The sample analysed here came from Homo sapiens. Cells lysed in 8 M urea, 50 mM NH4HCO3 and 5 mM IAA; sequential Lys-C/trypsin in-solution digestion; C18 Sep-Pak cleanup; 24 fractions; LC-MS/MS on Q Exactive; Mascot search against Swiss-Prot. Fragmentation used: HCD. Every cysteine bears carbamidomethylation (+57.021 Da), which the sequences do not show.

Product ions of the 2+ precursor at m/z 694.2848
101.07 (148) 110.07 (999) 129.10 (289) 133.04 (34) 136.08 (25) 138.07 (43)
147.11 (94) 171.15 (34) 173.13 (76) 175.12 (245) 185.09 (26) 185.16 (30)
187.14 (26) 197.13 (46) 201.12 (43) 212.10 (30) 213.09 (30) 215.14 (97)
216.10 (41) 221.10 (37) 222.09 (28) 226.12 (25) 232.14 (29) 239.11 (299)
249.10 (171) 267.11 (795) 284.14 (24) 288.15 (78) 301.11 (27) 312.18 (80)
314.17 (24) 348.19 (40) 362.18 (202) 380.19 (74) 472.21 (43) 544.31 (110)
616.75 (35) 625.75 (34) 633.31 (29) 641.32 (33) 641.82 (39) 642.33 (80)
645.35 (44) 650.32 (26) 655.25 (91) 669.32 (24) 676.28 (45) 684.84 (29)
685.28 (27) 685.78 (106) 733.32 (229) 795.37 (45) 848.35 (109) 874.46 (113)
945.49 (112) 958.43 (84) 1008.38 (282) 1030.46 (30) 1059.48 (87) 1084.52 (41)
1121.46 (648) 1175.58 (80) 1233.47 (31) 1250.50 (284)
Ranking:
1) HELCDNFCHR (firm, 99%)
Calculated mass: 1386.5557 Da | Mass error: -0.5 ppm | Explained intensity: 66% | Precursor neutral mass: 1386.555 Da | Order taken from the database: N6-F7
Annotation:
110.07,imm H
133.04,imm C(cam)
175.12,y1+
239.11,a2+
249.10,b2-H2O+
267.11,b2+
312.18,y2+
362.18,b3-H2O+
380.19,b3+
472.21,y3+
616.75,y9-H2O++
625.75,y9++
655.25,b5+
685.28,precursor-H2O++
685.78,precursor-NH3++
733.32,y5+
848.35,y6+
1008.38,y7+
1121.46,y8+
1233.47,y9-NH3+
1250.50,y9+